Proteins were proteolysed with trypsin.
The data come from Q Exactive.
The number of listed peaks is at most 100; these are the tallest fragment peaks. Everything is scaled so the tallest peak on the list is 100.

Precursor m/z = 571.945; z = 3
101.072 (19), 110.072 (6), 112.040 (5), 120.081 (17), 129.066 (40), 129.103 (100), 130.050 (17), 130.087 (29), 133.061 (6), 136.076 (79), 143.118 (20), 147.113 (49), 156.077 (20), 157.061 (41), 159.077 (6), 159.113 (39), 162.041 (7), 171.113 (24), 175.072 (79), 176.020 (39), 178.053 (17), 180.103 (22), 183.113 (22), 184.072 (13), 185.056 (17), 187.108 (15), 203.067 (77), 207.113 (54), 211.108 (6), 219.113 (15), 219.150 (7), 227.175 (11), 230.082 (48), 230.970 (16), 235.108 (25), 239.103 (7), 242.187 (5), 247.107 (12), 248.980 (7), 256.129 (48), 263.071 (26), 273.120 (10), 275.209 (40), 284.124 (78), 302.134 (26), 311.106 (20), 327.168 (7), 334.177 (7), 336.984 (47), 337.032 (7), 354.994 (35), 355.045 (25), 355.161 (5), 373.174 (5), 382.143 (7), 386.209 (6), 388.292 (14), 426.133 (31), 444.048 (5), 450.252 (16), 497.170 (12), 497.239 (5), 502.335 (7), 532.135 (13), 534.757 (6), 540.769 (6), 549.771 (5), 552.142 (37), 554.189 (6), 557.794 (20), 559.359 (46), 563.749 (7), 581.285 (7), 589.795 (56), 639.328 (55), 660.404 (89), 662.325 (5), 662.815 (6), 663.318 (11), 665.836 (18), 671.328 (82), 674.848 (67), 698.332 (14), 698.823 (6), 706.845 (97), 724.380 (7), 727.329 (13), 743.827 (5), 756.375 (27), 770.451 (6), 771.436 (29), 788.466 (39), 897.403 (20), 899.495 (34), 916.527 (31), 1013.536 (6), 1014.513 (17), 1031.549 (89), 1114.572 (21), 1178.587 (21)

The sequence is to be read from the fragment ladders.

The precursor at m/z 571.945, charge 3+, has a neutral mass of 1712.813 Da.

Starting from water plus a proton (19.018), the y series reads from the C-terminus:
y1 147.113: +128.095 = K
y2 275.209: +128.096 = K
y3 388.292: +113.083 = L/I
y4 502.335: +114.043 = N
y5 559.359: +57.024 = G
y6 660.404: +101.045 = T
y7 788.466: +128.062 = Q
y8 916.527: +128.061 = Q
y9 1031.549: +115.022 = D
y10 1178.587: +147.038 = M(+15.99)
Last y -> MH+ (whole peptide): 535.23 = a stretch of undetermined residues

b ladder as read from the N-terminus, with a proton (1.007) as the base:
b2 203.067: +202.060 = possibly A + M, or D + S (order not shown)
b3 302.134: +99.067 = V
b4 373.174: +71.040 = A

Between the cleavages of b 373.174 and y 1178.587, by the precursor mass: 163.07 = Y

Combined: <gap 202.060>VAYM[Oxidation]DQQTGNLKK. These steps give only the mass of each gap. I and L are not distinguished.

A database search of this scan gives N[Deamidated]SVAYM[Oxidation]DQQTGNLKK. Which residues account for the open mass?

202.060 Da is N[Deamidated]S, whose residues add up to 202.059.
Peptide mass: 1712.804 Da (calculated).

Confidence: 95%
Explained peaks: 101.07 [immonium Q], 129.10 [y1-H2O+], 130.09 [y1-NH3+], 136.08 [immonium Y], 143.12 [internal-VA-CO], 147.11 [y1+], 159.08 [internal-TG], 159.11 [internal-SV-CO], 171.11 [internal-VA], 175.07 [a2+], 185.06 [b2-H2O+], 187.11 [internal-SV], 203.07 [b2+], 207.11 [internal-AY-CO], 235.11 [internal-AY], 242.19 [internal-LK], 263.07 [internal-M[Oxidation]D], 273.12 [internal-TGN], 275.21 [y2+], 284.12 [b3-H2O+], 302.13 [b3+], 311.11 [internal-YM[Oxidation]], 334.18 [internal-VAY], 355.16 [b4-H2O+], 373.17 [b4+], 382.14 [internal-AYM[Oxidation]], 388.29 [y3+], 426.13 [internal-YM[Oxidation]D], 450.25 [y8-NH3++], 497.17 [internal-AYM[Oxidation]D], 502.34 [y4+], 554.19 [internal-YM[Oxidation]DQ], 557.79 [y10-CH4SO++], 559.36 [y5+], 581.29 [y10-NH3++], 589.80 [y10++], 639.33 [y11-CH4SO++], 660.40 [y6+], 662.33 [y11-H2O++], 662.82 [y11-NH3++], 671.33 [y11++], 674.85 [y12-CH4SO++], 698.33 [y12-NH3++], 706.85 [y12++], 724.38 [y13-CH4SO++], 756.38 [y13++], 770.45 [y7-H2O+], 771.44 [y7-NH3+], 788.47 [y7+], 899.50 [y8-NH3+], 916.53 [y8+], 1013.54 [y9-H2O+], 1014.51 [y9-NH3+], 1031.55 [y9+], 1178.59 [y10+]